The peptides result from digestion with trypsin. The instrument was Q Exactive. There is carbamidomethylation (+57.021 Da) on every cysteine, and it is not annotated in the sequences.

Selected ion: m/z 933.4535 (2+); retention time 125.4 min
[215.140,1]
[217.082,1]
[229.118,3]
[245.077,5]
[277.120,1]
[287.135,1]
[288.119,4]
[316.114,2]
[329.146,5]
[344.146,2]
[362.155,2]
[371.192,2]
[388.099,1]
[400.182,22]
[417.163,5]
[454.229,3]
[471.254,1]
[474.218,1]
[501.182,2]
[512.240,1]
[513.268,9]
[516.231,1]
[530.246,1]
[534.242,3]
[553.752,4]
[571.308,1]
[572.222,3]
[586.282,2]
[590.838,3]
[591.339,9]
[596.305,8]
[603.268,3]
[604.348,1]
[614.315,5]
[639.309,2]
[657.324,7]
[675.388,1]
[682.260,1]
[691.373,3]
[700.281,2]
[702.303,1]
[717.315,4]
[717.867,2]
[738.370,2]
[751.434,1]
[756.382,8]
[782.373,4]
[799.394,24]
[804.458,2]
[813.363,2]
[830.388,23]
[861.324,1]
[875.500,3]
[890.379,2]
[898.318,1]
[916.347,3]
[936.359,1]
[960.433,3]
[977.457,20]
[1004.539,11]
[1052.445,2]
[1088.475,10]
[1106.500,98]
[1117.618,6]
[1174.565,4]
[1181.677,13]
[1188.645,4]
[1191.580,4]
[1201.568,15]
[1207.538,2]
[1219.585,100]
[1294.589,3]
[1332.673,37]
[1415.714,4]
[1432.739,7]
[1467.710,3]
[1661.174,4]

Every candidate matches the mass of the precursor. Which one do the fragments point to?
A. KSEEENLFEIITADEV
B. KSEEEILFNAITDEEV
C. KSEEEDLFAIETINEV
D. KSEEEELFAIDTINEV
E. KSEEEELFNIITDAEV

Answer: A

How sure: 0.99
Fragment ions:
  362.155 y3
  534.242 y5
  474.218 b4
  603.268 b5
  717.315 b6
  830.388 b7
  977.457 b8
  1106.500 b9
  553.752 b9^2
  1219.585 b10
  1332.673 b11
  229.118 y2-18
  344.146 y3-18
  516.231 y5-18
  700.281 b6-17
  813.363 b7-17
  960.433 b8-17
  1088.475 b9-18
  1201.568 b10-18
  1415.714 b12-18
  215.140 int IT
  217.082 int SE
  245.077 int DE
  277.120 int FE
  288.119 int TAD
  316.114 int ADE
  417.163 int TADE